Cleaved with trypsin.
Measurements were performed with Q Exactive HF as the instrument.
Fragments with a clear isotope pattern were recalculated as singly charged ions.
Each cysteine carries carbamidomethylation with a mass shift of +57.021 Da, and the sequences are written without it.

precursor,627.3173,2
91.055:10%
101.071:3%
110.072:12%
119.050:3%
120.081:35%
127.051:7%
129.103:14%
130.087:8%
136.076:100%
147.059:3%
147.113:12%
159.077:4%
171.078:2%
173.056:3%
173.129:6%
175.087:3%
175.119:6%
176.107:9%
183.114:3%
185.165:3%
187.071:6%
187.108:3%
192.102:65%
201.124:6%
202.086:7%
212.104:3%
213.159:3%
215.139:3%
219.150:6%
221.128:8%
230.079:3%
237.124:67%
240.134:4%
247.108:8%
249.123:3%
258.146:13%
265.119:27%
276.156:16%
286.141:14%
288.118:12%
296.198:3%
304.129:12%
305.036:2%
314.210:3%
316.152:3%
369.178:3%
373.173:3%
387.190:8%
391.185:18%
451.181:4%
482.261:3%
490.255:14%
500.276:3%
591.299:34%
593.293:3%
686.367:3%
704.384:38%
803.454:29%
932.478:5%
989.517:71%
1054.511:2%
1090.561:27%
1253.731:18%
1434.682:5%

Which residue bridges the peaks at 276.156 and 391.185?
Measured gap 115.029 versus residue mass 115.027: a match to aspartate (D).

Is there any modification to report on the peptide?
None to report.

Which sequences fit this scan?
1) YTGEVLTVDEK	99%

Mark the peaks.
{"147.113": "y1 +K", "276.156": "y2 +E", "391.185": "y3 +D", "490.255": "y4 +V", "591.299": "y5 +T", "704.384": "y6 +L", "803.454": "y7 +V", "989.517": "y9 +GE", "1090.561": "y10 +T", "265.119": "b2 +YT", "451.181": "b4 +GE", "129.103": "y1-H2O", "130.087": "y1-NH3", "258.146": "y2-H2O", "373.173": "y3-H2O", "686.367": "y6-H2O", "247.108": "b2-H2O", "304.129": "b3-H2O", "237.124": "a2", "159.077": "TG internal", "173.129": "TV-CO internal", "183.114": "TV-H2O internal", "185.165": "VL-CO internal", "187.071": "GE internal", "201.124": "TV internal", "213.159": "VL internal", "215.139": "LT internal", "286.141": "GEV internal", "288.118": "TGE internal", "296.198": "VLT-H2O internal", "314.210": "VLT internal", "316.152": "TVD internal", "387.190": "TGEV internal", "136.076": "imm(Y)"}

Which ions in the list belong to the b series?
b2 and b4.